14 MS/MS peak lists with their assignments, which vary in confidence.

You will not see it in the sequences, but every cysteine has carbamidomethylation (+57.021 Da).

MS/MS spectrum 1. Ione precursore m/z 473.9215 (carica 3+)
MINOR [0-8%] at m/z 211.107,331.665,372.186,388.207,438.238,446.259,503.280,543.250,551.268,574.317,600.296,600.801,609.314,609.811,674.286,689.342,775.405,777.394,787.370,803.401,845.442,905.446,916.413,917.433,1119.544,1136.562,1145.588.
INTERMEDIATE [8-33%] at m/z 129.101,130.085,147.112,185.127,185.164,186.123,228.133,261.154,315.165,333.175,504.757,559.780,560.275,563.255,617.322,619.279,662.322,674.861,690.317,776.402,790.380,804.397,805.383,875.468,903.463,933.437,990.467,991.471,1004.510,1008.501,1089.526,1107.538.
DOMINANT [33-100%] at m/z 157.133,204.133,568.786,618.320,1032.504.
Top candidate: ALVQYRDQLEGK, probability 99%
Elemental formula: C62H102N18O20
Peak annotations: y1-H2O (129.101) | y1-NH3 (130.085) | y1 (147.112) | a2 (157.133) | b2 (185.127) | y2-H2O (186.123) | y2 (204.133) | internal VQ (228.133) | y3-H2O (315.165) | y3 (333.175) | y4 (446.259) | y8 2+ (504.757) | y9-H2O 2+ (559.780) | y9-NH3 2+ (560.275) | internal QYRD (563.255) | y9 2+ (568.786) | y5 (574.317) | y10-H2O 2+ (609.314) | y10-NH3 2+ (609.811) | y10 2+ (618.320) | y11 2+ (674.861) | y6 (689.342) | y7 (845.442) | y8-NH3 (991.471) | y8 (1008.501) | y9-NH3 (1119.544) | y9 (1136.562)

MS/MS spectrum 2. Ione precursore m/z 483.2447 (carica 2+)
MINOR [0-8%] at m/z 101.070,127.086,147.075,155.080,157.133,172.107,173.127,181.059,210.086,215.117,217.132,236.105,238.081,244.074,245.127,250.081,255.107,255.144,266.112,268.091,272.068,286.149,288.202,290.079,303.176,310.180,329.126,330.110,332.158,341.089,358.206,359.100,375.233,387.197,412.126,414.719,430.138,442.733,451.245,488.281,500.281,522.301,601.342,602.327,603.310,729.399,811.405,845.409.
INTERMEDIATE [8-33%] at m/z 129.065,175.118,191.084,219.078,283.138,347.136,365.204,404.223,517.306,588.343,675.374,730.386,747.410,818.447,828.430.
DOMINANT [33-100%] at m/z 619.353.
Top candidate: M(ox)AQPFSLR, probability 99%
Elemental formula: C42H68N12O12S
Peak annotations: Q immonium (101.070) | b2-CH4SO (155.080) | y1 (175.118) | a2 (191.084) | internal PF-CO (217.132) | b2 (219.078) | internal PF (245.127) | b3-CH4SO (283.138) | y2 (288.202) | y5 2+ (310.180) | b3-H2O (329.126) | b3-NH3 (330.110) | internal PFS (332.158) | b3 (347.136) | y3-NH3 (358.206) | y6-H2O 2+ (365.204) | y3 (375.233) | precursor-CH4SO 2+ (451.245) | y4 (522.301) | y5-H2O (601.342) | y5-NH3 (602.327) | y5 (619.353) | y6-H2O (729.399) | y6-NH3 (730.386) | y6 (747.410) | y7 (818.447)

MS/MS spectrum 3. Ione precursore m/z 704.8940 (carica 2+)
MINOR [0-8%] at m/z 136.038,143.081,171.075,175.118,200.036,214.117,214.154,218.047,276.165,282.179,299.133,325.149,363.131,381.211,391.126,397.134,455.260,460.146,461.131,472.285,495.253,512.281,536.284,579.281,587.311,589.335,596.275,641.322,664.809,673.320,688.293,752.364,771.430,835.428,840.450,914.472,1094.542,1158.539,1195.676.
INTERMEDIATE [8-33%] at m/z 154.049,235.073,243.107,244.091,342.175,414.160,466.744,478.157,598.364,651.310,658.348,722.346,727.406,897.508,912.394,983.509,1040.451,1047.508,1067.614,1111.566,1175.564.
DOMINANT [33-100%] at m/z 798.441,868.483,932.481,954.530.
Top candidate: VNQLGVAEPVVQR, probability 99%
Elemental formula: C61H105N19O19
Peak annotations: y1 (175.118) | b2 (214.117) | b3-NH3 (325.149) | b3 (342.175) | b4 (455.260) | b5-NH3 (495.253) | b5 (512.281) | y11-H2O 2+ (589.335) | y5 (598.364) | y6 (727.406) | y7 (798.441) | y8 (897.508) | y9 (954.530) | y10 (1067.614) | y11 (1195.676)

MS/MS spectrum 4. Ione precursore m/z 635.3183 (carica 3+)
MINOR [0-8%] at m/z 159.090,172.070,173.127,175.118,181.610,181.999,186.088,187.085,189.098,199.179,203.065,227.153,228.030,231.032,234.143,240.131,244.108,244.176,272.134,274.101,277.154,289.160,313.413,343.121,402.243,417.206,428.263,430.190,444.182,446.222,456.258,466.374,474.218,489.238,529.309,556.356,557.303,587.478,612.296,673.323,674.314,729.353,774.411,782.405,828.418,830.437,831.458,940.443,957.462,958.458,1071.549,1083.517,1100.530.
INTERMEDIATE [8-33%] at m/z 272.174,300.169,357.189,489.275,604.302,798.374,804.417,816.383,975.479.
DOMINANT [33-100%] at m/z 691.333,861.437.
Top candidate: IWGVTGDSLNGLSDSLNR, probability 99%
Elemental formula: C81H130N24O29
Peak annotations: W immonium (159.090) | internal NG (172.070) | y1 (175.118) | internal DS (203.065) | internal WG (244.108) | y2-NH3 (272.134) | a2 (272.174) | internal TGD (274.101) | y2 (289.160) | b2 (300.169) | b3 (357.189) | y3 (402.243) | a4 (428.263) | internal DSLN (430.190) | b4 (456.258) | y4 (489.275) | a5 (529.309) | b5 (557.303) | y5 (604.302) | y6-H2O (673.323) | y6 (691.333) | b7 (729.353) | b8-H2O (798.374) | y7 (804.417) | b8 (816.383) | y8 (861.437) | y9-H2O (957.462) | y9-NH3 (958.458) | y9 (975.479) | b11 (1100.530)

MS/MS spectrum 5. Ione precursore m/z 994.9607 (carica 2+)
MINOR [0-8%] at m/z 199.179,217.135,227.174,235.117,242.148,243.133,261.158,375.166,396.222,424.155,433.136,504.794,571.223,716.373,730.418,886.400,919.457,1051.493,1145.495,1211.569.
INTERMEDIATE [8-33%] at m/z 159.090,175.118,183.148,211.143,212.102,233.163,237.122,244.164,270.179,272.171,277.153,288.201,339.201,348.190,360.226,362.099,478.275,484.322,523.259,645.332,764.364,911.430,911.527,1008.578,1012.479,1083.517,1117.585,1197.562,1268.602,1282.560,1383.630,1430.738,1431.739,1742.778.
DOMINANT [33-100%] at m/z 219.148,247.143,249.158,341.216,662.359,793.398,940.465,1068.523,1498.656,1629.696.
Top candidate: VFIMDDAEQFMPNYLR, probability 99%
Elemental formula: C90H133N21O26S2
Peak annotations: y1 (175.118) | internal PN (212.102) | a2 (219.148) | internal FI-CO (233.163) | b2 (247.143) | internal YL-CO (249.158) | internal FI (261.158) | internal YL (277.153) | y2 (288.201) | b3 (360.226) | internal MDD (362.099) | internal PNY (375.166) | internal MDDA (433.136) | y5-NH3 (645.332) | y5 (662.359) | y6 (793.398) | y7 (940.465) | y8-NH3 (1051.493) | y8 (1068.523) | y9 (1197.562) | y10 (1268.602) | y11 (1383.630) | y12 (1498.656) | y13 (1629.696) | y14 (1742.778)

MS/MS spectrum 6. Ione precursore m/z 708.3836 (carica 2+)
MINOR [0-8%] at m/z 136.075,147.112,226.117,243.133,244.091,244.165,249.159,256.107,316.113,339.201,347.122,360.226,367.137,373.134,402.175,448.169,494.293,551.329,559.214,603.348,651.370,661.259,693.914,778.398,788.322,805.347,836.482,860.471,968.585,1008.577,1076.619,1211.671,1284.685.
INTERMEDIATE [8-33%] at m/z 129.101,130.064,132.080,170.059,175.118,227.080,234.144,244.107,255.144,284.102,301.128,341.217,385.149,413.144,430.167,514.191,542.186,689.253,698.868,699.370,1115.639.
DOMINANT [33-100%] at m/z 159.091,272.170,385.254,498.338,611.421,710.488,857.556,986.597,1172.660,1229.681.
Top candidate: WGGEEFVLLLPR, probability 80% or WGGEEFVILLPR, probability 15%
Leucine and isoleucine cannot be told apart here.
Peak annotations for the leading candidate: W immonium (159.091) | y1 (175.118) | internal GGE (244.091) | b2 (244.107) | y2-NH3 (255.144) | y2 (272.170) | b3 (301.128) | internal GEE (316.113) | internal FVL (360.226) | internal GGEE (373.134) | y3 (385.254) | a4 (402.175) | b4 (430.167) | y4 (498.338) | b5 (559.214) | y5 (611.421) | y6 (710.488) | b7 (805.347) | y7 (857.556) | y8-H2O (968.585) | y8 (986.597) | y9 (1115.639) | y10 (1172.660) | y11-H2O (1211.671) | y11 (1229.681)

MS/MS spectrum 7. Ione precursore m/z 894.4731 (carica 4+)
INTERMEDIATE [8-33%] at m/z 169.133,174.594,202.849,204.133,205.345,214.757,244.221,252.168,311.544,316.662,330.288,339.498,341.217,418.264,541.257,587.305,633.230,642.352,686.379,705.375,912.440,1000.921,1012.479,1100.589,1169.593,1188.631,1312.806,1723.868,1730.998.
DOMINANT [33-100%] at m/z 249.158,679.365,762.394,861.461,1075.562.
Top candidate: ALPVLDKYAESIGLAFQVQDDILDVVGDTATLGK, probability 90%
Elemental formula: C161H260N38O53
Peak annotations: y2 (204.133) | y4 (418.264) | b13 2+ (679.365) | y7 (705.375) | y8 (762.394) | y9 (861.461) | y11 (1075.562) | b10 (1100.589) | y12 (1188.631)

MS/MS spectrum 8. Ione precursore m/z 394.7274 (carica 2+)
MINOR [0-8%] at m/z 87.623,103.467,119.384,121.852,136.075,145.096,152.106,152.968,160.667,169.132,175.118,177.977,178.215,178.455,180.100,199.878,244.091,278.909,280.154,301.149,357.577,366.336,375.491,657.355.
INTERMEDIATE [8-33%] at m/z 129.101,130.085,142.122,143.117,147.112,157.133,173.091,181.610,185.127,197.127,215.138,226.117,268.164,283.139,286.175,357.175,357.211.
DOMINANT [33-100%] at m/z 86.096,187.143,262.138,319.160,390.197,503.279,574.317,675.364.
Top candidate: ITALAGDK, probability 99%
Elemental formula: C34H61N9O12
Peak annotations: L/I immonium (86.096) | y1-H2O (129.101) | y1-NH3 (130.085) | internal TA-CO (145.096) | y1 (147.112) | internal AL-CO (157.133) | internal TA (173.091) | internal AL (185.127) | a2 (187.143) | b2-H2O (197.127) | b2 (215.138) | internal AGD (244.091) | y2 (262.138) | b3-H2O (268.164) | b3 (286.175) | y3-H2O (301.149) | y3 (319.160) | internal LAGD (357.175) | internal TALA (357.211) | y4 (390.197) | y5 (503.279) | y6 (574.317) | y7-H2O (657.355) | y7 (675.364)

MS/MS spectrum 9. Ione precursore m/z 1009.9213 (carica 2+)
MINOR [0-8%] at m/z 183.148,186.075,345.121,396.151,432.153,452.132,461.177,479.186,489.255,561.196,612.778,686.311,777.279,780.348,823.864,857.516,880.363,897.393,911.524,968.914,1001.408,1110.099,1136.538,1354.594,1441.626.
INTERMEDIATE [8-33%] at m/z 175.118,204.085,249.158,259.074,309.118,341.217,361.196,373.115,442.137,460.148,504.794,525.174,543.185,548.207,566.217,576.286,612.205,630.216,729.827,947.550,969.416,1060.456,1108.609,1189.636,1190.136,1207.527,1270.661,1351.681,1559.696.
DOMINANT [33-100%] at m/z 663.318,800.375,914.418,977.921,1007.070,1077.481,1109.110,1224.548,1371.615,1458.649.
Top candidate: (pyro)-QM(ox)NSTSFFYNHSSQWR, probability 99%
Elemental formula: C89H119N25O28S
Peak annotations: y1 (175.118) | b2 (259.074) | b3-CH4SO (309.118) | a3 (345.121) | y2 (361.196) | b3 (373.115) | b4-CH4SO (396.151) | a4 (432.153) | b4-H2O (442.137) | b4 (460.148) | y3 (489.255) | b5-H2O (543.185) | b5 (561.196) | y4 (576.286) | y9 2+ (612.778) | b6-H2O (630.216) | y5 (663.318) | y10 2+ (686.311) | y11 2+ (729.827) | b7-H2O (777.279) | y12 2+ (780.348) | y6 (800.375) | y13 2+ (823.864) | y7-NH3 (897.393) | y7 (914.418) | precursor-CH4SO 2+ (977.921) | precursor-NH3 2+ (1001.408) | y8-NH3 (1060.456) | y8 (1077.481) | y9-NH3 (1207.527) | y9 (1224.548) | y10-NH3 (1354.594) | y10 (1371.615) | y11-NH3 (1441.626) | y11 (1458.649) | y12 (1559.696)

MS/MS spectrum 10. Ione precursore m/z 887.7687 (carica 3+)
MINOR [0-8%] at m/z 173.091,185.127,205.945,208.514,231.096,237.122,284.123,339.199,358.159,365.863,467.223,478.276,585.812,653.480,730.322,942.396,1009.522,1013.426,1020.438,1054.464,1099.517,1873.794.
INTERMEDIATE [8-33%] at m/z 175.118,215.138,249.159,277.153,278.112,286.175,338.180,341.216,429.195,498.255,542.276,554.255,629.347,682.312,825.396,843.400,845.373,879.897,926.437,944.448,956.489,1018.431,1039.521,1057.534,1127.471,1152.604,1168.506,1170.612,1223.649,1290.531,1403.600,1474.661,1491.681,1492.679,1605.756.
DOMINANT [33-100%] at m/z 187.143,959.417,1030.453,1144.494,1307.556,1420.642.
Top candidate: TLATELADELLAIYNANYQSEYR, probability 99%
Elemental formula: C118H181N29O41
Peak annotations: internal AT (173.091) | y1 (175.118) | internal LA (185.127) | a2 (187.143) | b2 (215.138) | internal TE (231.096) | internal IY-CO (249.159) | internal IY (277.153) | internal YN (278.112) | b3 (286.175) | y2 (338.180) | internal DEL (358.159) | internal ELAD (429.195) | y3 (467.223) | b5-H2O (498.255) | y4 (554.255) | b6 (629.347) | y5 (682.312) | y6 (845.373) | b9-H2O (926.437) | y7-NH3 (942.396) | b9 (944.448) | y7 (959.417) | y8-NH3 (1013.426) | y8 (1030.453) | b10-H2O (1039.521) | b10 (1057.534) | y9-NH3 (1127.471) | y9 (1144.494) | b11-H2O (1152.604) | b11 (1170.612) | b12-H2O (1223.649) | y10-NH3 (1290.531) | y10 (1307.556) | y11 (1420.642) | y12-NH3 (1474.661) | y12 (1491.681) | y12 13C (1492.679)

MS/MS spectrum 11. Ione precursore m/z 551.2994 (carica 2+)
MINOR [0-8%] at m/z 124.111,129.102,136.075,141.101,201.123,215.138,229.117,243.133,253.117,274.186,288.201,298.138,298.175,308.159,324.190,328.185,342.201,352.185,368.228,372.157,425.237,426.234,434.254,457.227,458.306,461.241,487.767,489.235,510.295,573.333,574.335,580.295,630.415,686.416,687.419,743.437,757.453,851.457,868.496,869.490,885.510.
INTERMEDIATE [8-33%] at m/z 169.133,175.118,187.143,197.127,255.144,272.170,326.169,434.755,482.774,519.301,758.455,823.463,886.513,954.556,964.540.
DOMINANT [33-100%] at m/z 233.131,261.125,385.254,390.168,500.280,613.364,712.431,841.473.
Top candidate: M(ox)LEVLDIPR, probability 99%
Elemental formula: C48H84N12O15S
Peak annotations: y1 (175.118) | b2-CH4SO (197.127) | internal EV-CO (201.123) | internal LE-CO (215.138) | internal EV (229.117) | a2 (233.131) | internal LE (243.133) | y2-NH3 (255.144) | b2 (261.125) | y2 (272.170) | internal LEV-H2O (324.190) | b3-CH4SO (326.169) | internal VLD (328.185) | internal LEV (342.201) | y3-NH3 (368.228) | b3-H2O (372.157) | y3 (385.254) | b3 (390.168) | b4-CH4SO (425.237) | internal EVLD (457.227) | a4 (461.241) | b4 (489.235) | y4 (500.280) | precursor-CH4SO 2+ (519.301) | y5 (613.364) | y6 (712.431) | y7-H2O (823.463) | y7 (841.473) | y8 (954.556)

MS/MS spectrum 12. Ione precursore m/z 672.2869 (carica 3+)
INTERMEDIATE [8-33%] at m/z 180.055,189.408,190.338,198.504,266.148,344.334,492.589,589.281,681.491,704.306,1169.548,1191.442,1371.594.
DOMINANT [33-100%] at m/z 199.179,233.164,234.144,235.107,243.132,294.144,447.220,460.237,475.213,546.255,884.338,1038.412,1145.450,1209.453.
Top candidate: (pyro)-QTVYAFLGDGEM(ox)DEPESK, probability 90%
Elemental formula: C87H127N19O34S
Peak annotations: y2 (234.144) | internal YA (235.107) | b3-H2O (294.144) | a4 (447.220) | y4 (460.237) | b4 (475.213) | b5 (546.255) | y5 (589.281) | y6 (704.306) | y11-CH4SO (1145.450) | y11-H2O (1191.442) | y11 (1209.453)

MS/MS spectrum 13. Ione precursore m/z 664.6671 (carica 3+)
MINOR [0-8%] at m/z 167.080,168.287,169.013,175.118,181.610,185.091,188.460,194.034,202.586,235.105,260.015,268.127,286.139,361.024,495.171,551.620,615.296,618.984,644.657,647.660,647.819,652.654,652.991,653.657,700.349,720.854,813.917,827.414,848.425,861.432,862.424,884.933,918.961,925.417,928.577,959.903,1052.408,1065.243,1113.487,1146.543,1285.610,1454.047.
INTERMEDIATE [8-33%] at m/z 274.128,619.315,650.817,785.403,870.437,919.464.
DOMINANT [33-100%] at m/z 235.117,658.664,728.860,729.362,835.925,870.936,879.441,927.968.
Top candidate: HPSTIGVAVSTGCWAHRR, probability 99%
Elemental formula: C85H134N30O24S
Peak annotations: internal PS-H2O (167.080) | y1 (175.118) | internal PS (185.091) | b2 (235.117) | internal PST-H2O (268.127) | internal PST (286.139) | y10 2+ (615.296) | y17 3+ (618.984) | y17 3+ 13C (619.315) | y11 2+ (650.817) | precursor-H2O 3+ (658.664) | y12 2+ (700.349) | y13 2+ (728.860) | y13 2+ 13C (729.362) | y14 2+ (785.403) | y15-NH3 2+ (827.414) | y15 2+ (835.925) | y16-H2O 2+ (870.437) | y16-NH3 2+ (870.936) | y16 2+ (879.441) | y17-H2O 2+ (918.961) | y7-NH3 (925.417) | y17 2+ (927.968) | y9-NH3 (1113.487)

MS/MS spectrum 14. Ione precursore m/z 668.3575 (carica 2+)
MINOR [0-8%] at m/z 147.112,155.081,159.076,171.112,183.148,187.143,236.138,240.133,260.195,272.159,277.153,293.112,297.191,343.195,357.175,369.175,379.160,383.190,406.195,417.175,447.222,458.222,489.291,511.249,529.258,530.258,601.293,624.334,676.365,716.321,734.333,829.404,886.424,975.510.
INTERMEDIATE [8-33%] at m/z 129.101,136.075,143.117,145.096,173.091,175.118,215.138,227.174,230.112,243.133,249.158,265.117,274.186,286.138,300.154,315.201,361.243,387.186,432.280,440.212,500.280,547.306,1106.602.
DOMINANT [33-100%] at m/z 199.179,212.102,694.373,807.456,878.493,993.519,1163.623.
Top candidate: ATGLDALFDATIK, probability 70% or ATGLDALFDATLK, probability 25%
Leucine and isoleucine cannot be told apart here.
Peak annotations for the leading candidate: y1-H2O (129.101) | internal GL-CO (143.117) | a2 (145.096) | y1 (147.112) | b2-H2O (155.081) | internal TG (159.076) | internal GL (171.112) | b2 (173.091) | internal TI-CO (187.143) | b3-H2O (212.102) | internal TI (215.138) | b3 (230.112) | y2 (260.195) | internal TGL (272.159) | internal GLD (286.138) | internal LDA (300.154) | a4 (315.201) | b4 (343.195) | internal GLDA (357.175) | y3 (361.243) | internal TGLD (387.186) | y4 (432.280) | b5-H2O (440.212) | internal DALF (447.222) | b5 (458.222) | b6-H2O (511.249) | b6 (529.258) | y5 (547.306) | b7-H2O (624.334) | y6-H2O (676.365) | y6 (694.373) | y7 (807.456) | y8 (878.493) | b9-H2O (886.424) | y9-H2O (975.510) | y9 (993.519) | y10 (1106.602) | y11 (1163.623)

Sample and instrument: Proteolysis was carried out with trypsin. MS2 spectra: HCD, acquired on Orbitrap Fusion Lumos.